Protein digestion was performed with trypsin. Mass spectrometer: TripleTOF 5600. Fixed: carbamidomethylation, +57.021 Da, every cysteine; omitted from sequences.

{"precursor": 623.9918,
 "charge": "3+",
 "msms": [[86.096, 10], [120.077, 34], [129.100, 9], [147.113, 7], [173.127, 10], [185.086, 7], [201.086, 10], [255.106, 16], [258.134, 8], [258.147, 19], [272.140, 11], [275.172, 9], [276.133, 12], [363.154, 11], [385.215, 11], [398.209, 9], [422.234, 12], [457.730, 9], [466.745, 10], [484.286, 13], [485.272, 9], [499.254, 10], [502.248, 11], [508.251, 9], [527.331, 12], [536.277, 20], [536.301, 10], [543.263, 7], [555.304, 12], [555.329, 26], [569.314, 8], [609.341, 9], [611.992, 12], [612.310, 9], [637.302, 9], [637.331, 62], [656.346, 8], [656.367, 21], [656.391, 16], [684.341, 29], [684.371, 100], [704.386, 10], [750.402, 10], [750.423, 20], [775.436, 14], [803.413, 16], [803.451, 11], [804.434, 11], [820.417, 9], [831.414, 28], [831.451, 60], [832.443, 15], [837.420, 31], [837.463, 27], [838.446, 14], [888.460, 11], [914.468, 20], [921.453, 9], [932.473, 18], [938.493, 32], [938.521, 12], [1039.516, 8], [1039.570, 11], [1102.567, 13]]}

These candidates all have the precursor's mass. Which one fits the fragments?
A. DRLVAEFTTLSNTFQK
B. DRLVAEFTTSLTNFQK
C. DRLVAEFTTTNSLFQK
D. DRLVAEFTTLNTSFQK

DRLVAEFTTSLTNFQK, candidate B. Totals of matched b and y ions: 14 for A, 16 for B, 13 for C and 13 for D.

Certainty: 0.99
Peaks accounted for:
| m/z | ion |
|---|---|
| 86.096 | immonium L/I |
| 147.113 | y1 |
| 201.086 | internal-AE |
| 255.106 | b2-17 |
| 258.147 | y2-17 |
| 272.140 | b2 |
| 275.172 | y2 |
| 276.133 | internal-FQ |
| 385.215 | b3 |
| 422.234 | y3 |
| 466.745 | b8^2 |
| 484.286 | b4 |
| 527.331 | a5 |
| 536.277 | y4 |
| 555.329 | b5 |
| 637.331 | y5 |
| 684.371 | b6 |
| 750.423 | y6 |
| 820.417 | y7-17 |
| 831.451 | b7 |
| 837.463 | y7 |
| 914.468 | b8-18 |
| 921.453 | y8-17 |
| 932.473 | b8 |
| 938.493 | y8 |
| 1102.567 | b10-18 |